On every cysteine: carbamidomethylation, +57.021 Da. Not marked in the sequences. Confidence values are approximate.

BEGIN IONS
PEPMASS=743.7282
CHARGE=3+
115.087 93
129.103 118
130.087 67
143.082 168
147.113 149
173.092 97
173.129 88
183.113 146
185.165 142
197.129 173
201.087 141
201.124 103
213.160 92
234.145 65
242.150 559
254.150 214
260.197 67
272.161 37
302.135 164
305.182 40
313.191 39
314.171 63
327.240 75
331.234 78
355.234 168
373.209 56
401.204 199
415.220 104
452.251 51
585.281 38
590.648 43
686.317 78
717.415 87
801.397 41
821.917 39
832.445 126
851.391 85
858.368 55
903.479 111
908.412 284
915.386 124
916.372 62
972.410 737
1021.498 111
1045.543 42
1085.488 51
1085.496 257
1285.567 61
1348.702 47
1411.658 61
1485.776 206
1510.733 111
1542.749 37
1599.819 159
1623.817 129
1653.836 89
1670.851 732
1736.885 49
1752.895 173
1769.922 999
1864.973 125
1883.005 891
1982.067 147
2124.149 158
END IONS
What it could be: unassigned

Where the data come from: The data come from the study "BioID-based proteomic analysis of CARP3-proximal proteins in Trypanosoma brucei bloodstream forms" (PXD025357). Source organism: Trypanosoma brucei. The sample: material: cells; time: bloodstream form. The proteins were cleaved with trypsin. Instrument = Q Exactive. Fragments with a clear isotope pattern were recalculated as singly charged ions.